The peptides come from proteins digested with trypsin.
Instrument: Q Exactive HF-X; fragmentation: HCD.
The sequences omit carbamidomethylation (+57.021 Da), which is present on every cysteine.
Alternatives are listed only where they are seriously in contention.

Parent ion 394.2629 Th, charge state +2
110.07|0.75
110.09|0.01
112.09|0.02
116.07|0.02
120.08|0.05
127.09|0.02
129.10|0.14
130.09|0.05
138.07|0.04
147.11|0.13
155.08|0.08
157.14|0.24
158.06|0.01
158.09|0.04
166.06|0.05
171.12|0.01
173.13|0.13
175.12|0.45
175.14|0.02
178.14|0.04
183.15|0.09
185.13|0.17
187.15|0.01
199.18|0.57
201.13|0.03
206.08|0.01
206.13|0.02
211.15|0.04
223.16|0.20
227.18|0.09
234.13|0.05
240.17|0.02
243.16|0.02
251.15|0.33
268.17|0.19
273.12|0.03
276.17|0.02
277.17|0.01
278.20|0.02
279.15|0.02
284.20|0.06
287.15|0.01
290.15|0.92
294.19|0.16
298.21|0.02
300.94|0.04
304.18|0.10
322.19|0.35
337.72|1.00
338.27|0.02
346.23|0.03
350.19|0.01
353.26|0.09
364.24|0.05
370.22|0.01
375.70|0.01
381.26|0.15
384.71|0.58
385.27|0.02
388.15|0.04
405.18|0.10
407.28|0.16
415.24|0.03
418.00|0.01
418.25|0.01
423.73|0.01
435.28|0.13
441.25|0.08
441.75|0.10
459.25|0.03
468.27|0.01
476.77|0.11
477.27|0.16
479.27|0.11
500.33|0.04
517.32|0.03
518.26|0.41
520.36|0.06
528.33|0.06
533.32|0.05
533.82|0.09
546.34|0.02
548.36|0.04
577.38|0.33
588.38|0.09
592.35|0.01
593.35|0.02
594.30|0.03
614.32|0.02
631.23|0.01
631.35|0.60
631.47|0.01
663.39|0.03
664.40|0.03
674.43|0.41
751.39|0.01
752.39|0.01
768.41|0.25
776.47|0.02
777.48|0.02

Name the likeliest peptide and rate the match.
1. LPGIIFK [0.98]

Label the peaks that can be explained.
y6(2+) at 337.72, y6 at 674.43, y5 at 577.38, b3 at 268.17, y2 at 294.19, b4 at 381.26, y1-H2O at 129.10, y1 at 147.11, a2 at 183.15, a4 at 353.26, internal GII at 284.20, y4 at 520.36, internal PGIIF at 528.33, Imm-F at 120.08, y1-NH3 at 130.09, b2 at 211.15, y2-H2O at 276.17, a3 at 240.17
Probably mixed in: IIALHLLDDR (3+), giving y1 at 175.12, b2 at 227.18, y2 at 290.15, b3 at 298.21, y3 at 405.18, y4 at 518.26, b5 at 548.36, y5 at 631.35, y6 at 768.41